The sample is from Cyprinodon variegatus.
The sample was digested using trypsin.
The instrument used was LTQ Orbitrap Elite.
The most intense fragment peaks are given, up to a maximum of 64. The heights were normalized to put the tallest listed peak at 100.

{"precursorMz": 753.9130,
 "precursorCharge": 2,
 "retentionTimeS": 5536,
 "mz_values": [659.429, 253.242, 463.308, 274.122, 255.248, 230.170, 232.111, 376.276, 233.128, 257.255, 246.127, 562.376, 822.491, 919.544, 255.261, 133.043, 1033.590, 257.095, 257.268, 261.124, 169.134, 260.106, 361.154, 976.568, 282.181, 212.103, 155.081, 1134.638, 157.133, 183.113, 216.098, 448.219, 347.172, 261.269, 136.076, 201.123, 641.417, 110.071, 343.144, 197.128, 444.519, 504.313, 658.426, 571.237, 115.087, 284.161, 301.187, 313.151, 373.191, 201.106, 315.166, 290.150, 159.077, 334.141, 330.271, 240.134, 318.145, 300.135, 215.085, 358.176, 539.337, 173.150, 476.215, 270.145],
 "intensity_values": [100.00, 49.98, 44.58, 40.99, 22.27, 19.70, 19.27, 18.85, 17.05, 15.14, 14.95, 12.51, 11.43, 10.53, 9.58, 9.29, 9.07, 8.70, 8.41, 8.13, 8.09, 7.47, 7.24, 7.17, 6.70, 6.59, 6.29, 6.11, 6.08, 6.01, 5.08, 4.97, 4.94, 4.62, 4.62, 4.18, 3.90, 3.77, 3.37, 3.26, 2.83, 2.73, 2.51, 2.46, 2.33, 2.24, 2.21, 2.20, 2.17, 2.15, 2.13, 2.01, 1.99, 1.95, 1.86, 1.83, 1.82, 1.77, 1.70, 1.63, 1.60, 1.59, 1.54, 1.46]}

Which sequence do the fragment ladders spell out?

Precursor m/z 753.9130, charge 2+, neutral mass 1505.811 Da.

The y-ion series, read from the C-terminus, with a start of 19.018 (water plus a proton):
y1 376.276: +357.258 = K(+229.16)
y2 463.308: +87.032 = S
y3 562.376: +99.068 = V
y4 659.429: +97.053 = P
y5 822.491: +163.062 = Y
y6 919.544: +97.053 = P
y7 976.568: +57.024 = G
y8 1033.590: +57.022 = G
y9 1134.638: +101.048 = T
From: last y ion; to: whole peptide (MH+); difference: 372.18 = unidentified residues

The b series is read from the N-terminus and starts from a proton (1.007):
b2 274.122: +273.115 = a gap, perhaps C(+57.02) + L/I, or S + W
b3 373.191: +99.069 = V

These steps get as far as (273.115 Da)VTGGPYPVSK[TMT6plex], leaving the gaps open.

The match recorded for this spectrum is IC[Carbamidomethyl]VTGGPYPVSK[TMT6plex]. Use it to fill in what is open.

IC[Carbamidomethyl] accounts for the 273.115 gap (calc. 273.115).
Its calculated mass is 1505.811 Da, and the precursor gives 1505.811.

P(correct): 99%
Matched peaks:
- 133.043: C(cam) immonium
- 136.076: Y immonium
- 155.081: internal-GP
- 159.077: internal-TG
- 169.134: internal-PV-CO
- 183.113: internal-VT-H2O
- 197.128: internal-PV
- 201.123: internal-VT
- 212.103: internal-GGP
- 216.098: internal-TGG
- 230.170: cleaved tag
- 232.111: internal-C[Carbamidomethyl]V-CO
- 233.128: internal-PY-CO
- 246.127: a(2)+
- 260.106: internal-C[Carbamidomethyl]V
- 261.124: internal-PY
- 274.122: b(2)+
- 284.161: internal-PVS
- 313.151: internal-TGGP
- 315.166: internal-VTGG
- 318.145: internal-GPY
- 343.144: internal-C[Carbamidomethyl]VT-H2O
- 358.176: internal-PYP
- 361.154: internal-C[Carbamidomethyl]VT
- 373.191: b(3)+
- 376.276: y(1)+
- 463.308: y(2)+
- 562.376: y(3)+
- 641.417: y(4)-H2O+
- 659.429: y(4)+
- 822.491: y(5)+
- 919.544: y(6)+
- 976.568: y(7)+
- 1033.590: y(8)+
- 1134.638: y(9)+